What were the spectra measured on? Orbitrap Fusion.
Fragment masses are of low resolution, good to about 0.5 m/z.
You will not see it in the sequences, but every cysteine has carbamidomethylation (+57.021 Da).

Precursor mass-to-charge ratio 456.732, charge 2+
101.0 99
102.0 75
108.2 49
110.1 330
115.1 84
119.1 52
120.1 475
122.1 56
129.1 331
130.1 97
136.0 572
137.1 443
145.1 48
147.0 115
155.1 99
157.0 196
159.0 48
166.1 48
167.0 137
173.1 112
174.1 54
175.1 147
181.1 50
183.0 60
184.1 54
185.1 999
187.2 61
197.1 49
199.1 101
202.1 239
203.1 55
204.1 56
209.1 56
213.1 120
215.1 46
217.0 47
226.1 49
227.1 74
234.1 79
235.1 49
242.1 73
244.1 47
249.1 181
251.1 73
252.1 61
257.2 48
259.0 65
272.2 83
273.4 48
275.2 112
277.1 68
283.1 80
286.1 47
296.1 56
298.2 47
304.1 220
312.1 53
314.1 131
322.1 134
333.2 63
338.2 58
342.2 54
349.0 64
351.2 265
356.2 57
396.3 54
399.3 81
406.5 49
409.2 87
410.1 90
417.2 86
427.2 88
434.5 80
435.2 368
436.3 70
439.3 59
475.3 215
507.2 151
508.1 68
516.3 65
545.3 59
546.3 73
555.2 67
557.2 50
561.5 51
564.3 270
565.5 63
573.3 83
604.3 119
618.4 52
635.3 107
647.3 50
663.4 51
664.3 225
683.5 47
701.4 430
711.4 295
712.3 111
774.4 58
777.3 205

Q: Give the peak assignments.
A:
185.1 y1
322.1 y2
435.2 y3
564.3 y4
711.4 y5
202.1 b2
349.0 b3
167.0 y1-H2O
304.1 y2-H2O
417.2 y3-H2O
546.3 y4-H2O
573.3 b5-H2O
110.1 imm. H
120.1 imm. F
436.3 y3 isotope
565.5 y4 isotope
712.3 y5 isotope

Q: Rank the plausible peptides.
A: SNFEIHR(+10), 0.98